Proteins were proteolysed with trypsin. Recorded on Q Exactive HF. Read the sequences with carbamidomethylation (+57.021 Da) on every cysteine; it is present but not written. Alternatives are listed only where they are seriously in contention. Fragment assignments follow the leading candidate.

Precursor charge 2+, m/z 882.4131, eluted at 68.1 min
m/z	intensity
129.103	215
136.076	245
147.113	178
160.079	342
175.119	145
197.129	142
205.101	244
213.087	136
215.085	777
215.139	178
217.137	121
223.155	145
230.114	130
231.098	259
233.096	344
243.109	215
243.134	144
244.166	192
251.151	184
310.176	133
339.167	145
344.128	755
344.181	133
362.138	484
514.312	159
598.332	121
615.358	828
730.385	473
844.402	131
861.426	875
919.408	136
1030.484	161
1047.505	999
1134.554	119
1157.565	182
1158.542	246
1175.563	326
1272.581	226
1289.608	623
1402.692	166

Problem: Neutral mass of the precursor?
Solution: That works out to 1762.812 Da: (m/z − 1.00728) × 2.

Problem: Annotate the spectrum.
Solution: {"y1": 147.113, "y2": 244.166, "y4": 514.312, "y5": 615.358, "y6": 730.385, "y7": 861.426, "y8": 1047.505, "y9": 1175.563, "y10": 1289.608, "y11": 1402.692, "b2": 233.096, "b3": 362.138, "y1-H2O": 129.103, "y5-NH3": 598.332, "y7-NH3": 844.402, "y8-NH3": 1030.484, "y9-NH3": 1158.542, "y10-NH3": 1272.581, "b2-H2O": 215.085, "b3-H2O": 344.128, "a2": 205.101, "internal-TE-H2O": 213.087, "internal-EL-CO": 215.139, "internal-TE": 231.098, "internal-NQ": 243.109, "internal-EL": 243.134, "internal-TEL": 344.181}

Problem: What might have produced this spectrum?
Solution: MTELNQWMDTNRPK
Probability correct: 0.99
Other contenders: none

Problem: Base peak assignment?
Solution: m/z 1047.505 is y8: the last 8 residues (WMDTNRPK), charge 1+.

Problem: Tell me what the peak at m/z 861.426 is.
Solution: The m/z 861.426 peak is y7, meaning the last 7 residues (MDTNRPK), charge 1+.

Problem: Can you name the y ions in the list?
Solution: y1, y2, y4, y5, y6, y7, y8, y9, y10 and y11.